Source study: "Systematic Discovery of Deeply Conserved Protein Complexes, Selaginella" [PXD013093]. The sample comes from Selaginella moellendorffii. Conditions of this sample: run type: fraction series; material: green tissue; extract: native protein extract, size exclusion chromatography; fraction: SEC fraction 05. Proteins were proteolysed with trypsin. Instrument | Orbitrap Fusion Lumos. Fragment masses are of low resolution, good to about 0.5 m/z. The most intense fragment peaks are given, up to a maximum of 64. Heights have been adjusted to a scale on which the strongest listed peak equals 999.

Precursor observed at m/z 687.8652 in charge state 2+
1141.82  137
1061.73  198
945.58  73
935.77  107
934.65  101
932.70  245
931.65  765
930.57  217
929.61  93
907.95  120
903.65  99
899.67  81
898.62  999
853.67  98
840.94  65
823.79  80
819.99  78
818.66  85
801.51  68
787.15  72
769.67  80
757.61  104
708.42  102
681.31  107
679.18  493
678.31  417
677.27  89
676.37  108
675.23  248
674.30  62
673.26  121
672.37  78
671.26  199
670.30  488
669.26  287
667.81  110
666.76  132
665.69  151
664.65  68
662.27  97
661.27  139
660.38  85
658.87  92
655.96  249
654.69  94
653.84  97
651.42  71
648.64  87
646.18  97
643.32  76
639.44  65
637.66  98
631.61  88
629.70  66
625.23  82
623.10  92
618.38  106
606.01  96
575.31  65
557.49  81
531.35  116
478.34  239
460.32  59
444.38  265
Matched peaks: 931.65: b9, 679.18: prec-H2O++, 670.30: y6, 444.38: y4, 932.70: b9 13C, 671.26: y6 13C, 1141.82: b11, 618.38: b6, 757.61: y7, 818.66: b8, 557.49: y5, 801.51: b8-NH3
Best candidate: SRGDSDSLLPLSK (prob. 0.90)
Modified residues: none
Explained intensity: 31%
From protein: Uncharacterized protein (SELMODRAFT_64160, D8RJA4)
Location: 271-283
Species: Selaginella moellendorffii
Stretches of unproven order: S1-D6, P10-L11, S12-K13